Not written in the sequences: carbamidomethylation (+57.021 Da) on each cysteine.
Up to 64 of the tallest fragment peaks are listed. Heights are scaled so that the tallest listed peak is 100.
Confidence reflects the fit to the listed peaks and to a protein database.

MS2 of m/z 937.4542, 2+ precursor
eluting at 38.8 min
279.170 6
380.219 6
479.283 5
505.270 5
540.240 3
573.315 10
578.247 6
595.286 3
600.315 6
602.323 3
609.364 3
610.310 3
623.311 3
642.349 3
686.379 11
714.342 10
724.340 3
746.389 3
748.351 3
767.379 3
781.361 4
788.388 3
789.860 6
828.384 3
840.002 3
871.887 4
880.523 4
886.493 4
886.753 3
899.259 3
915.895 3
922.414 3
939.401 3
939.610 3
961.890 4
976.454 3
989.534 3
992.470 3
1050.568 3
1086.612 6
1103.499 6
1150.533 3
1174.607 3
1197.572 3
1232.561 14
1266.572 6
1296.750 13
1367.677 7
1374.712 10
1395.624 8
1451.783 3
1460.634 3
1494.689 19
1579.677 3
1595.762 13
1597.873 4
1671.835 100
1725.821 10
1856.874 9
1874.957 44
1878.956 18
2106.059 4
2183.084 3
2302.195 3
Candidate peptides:
  NKDQEVNFQEYVTFL - high
Chemical formula: C85H124N20O28; Monoisotopic mass: 1872.8894 Da; Intensity explained: 18%; Backbone bonds with an ion: 7 of 14; Measured neutral mass: 1872.894 Da; Cleavage: one end was not made by the enzyme
Fragment assignments:
mz,ion
279.170,y2
380.219,y3
479.283,y4
642.349,y5
714.342,b6
789.860,b13-NH3++
828.384,b7
1103.499,b9
1232.561,b10
1395.624,b11
1494.689,b12

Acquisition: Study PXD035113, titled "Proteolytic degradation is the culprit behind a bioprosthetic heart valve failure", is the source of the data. Species: Homo sapiens. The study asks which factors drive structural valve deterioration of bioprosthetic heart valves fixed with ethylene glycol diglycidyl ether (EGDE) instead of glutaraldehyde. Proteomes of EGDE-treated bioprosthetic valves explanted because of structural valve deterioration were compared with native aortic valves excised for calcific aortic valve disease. Digested with trypsin. Measurements were performed with maXis as the instrument.